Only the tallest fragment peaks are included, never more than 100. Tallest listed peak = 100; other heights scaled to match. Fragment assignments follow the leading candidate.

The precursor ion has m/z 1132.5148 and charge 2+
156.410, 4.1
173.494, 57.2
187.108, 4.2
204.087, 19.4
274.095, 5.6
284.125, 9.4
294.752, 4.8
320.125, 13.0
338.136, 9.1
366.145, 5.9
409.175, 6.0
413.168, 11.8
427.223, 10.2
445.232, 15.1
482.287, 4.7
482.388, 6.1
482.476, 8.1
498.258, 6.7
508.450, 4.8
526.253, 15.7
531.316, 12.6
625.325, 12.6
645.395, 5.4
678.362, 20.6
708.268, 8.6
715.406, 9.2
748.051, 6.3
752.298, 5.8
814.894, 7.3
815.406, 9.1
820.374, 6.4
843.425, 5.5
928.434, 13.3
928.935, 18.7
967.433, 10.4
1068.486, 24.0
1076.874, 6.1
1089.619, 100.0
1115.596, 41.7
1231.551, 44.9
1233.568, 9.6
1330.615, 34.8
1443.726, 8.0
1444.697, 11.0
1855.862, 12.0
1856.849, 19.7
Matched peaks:
284.13 internal-PGE
320.13 b3-H2O
338.14 b3
409.18 b4
413.17 internal-PGEE
526.25 internal-PGEEI
625.33 internal-PGEEIV
678.36 y6
928.43 y16^2
928.94 y16^2 isotope
967.43 y8
1068.49 y9
1231.55 y10
1330.62 y11
1855.86 y16
Candidate sequences:
* SSYAPGEEIVYTC[Carboxymethyl]QPGYVSR: strong
PTMs: carboxymethylation on C13
Molecular formula: C99H146N24O35S
Mass error: +2.1 ppm
Explained intensity: 37%
Cleavages seen: 7 of 19

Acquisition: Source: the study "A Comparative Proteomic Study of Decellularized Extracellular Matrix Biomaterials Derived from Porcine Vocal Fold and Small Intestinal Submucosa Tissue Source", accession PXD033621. Species of origin: Sus scrofa. The enzyme used for digestion was trypsin. Measurements were performed with Orbitrap Fusion as the instrument.